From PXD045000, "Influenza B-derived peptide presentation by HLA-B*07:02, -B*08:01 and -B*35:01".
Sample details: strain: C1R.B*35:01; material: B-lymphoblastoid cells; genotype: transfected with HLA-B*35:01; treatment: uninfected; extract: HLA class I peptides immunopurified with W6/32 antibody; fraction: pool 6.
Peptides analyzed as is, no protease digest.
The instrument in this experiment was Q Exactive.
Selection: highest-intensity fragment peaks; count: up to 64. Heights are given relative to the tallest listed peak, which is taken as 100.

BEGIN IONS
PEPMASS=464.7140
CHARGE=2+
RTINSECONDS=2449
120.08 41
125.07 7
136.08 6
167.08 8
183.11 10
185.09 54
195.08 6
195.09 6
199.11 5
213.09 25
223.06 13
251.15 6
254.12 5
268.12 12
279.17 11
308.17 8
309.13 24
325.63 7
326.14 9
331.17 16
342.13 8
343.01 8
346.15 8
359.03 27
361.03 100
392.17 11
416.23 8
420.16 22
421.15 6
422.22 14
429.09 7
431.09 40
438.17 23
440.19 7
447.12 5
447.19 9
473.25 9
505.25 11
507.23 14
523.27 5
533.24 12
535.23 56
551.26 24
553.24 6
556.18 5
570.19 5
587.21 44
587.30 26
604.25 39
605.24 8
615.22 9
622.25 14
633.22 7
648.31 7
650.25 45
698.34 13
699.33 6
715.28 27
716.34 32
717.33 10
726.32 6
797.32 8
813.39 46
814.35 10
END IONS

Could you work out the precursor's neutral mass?
927.413 Da, where the mass equals 2 times (m/z − 1.00728).

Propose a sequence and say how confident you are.
DPENGHIF
How sure: almost certain, 99%

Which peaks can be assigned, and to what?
{"int(PENGH)": 535.23, "a2": 185.09, "y7": 813.39, "b6": 650.25, "F immonium": 120.08, "y6": 716.34, "y5": 587.30, "b2": 213.09, "int(NGH)": 309.13, "b4-H2O": 438.17, "int(NGHI)": 422.22, "a6": 622.25, "y2": 279.17, "y4": 473.25, "int(GHI)": 308.17, "b3": 342.13, "y3": 416.23, "int(PENGHI)": 648.31, "b6 2+": 325.63, "b6-NH3": 633.22, "b2-H2O": 195.08}

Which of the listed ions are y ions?
y2, y3, y4, y5, y6 and y7.

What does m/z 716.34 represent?
At m/z 716.34 the ion is y6, which denotes the last 6 residues (ENGHIF), charge 1+.

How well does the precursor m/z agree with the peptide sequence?
m/z calculated: 464.7116. Resulting error: +5.2 ppm.

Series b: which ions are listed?
b2, b3 and b6.